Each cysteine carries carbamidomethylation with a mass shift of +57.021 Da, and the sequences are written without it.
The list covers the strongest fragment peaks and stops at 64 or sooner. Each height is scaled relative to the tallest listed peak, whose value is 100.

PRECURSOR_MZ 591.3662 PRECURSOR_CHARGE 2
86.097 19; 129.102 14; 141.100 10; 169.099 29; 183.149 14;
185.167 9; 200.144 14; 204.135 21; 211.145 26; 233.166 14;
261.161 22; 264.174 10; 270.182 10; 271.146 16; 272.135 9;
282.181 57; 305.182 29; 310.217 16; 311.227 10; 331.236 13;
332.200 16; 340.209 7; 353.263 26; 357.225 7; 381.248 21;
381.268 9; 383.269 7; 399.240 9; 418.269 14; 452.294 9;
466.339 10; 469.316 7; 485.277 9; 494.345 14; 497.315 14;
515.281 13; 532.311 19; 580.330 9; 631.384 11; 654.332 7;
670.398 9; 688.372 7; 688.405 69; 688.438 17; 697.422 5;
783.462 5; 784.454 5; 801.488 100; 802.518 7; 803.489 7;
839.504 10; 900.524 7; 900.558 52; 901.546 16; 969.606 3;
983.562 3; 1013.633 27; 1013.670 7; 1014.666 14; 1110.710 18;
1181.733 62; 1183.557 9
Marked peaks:
| m/z | ion |
|---|---|
| 204.135 | y2 +GK |
| 305.182 | y3 +T |
| 418.269 | y4 +L |
| 532.311 | y5 +N |
| 631.384 | y6 +V |
| 688.405 | y7 +G |
| 801.488 | y8 +I |
| 900.558 | y9 +V |
| 1013.633 | y10 +L |
| 1110.710 | y11 +P |
| 169.099 | b2 +AP |
| 282.181 | b3 +L |
| 381.248 | b4 +V |
| 494.345 | b5 +I |
| 129.102 | y1-H2O |
| 515.281 | y5-NH3 |
| 670.398 | y7-H2O |
| 783.462 | y8-H2O |
| 784.454 | y8-NH3 |
| 264.174 | b3-H2O |
| 141.100 | a2 |
| 466.339 | a5 |
| 1181.733 | prec |
| 183.149 | internal PL-CO |
| 211.145 | internal PL |
| 270.182 | internal VIG |
| 310.217 | internal PLV |
| 383.269 | internal LVIG |
| 86.097 | immonium L/I |
Peptide candidates: {"APLVIGVNLTGK": "secure"}
Chemical formula: C54H96N14O15; Calculated mass: 1180.7180 Da; Explained intensity: 67%; Precursor neutral mass: 1180.718 Da

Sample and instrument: Taxonomy: Schistosoma haematobium. The sample: run type: fraction series; strain: Egyptian strain; extract: OFFGEL fraction, trypsin digest; fraction: 24. The protease used was trypsin. Instrument used: TripleTOF 5600.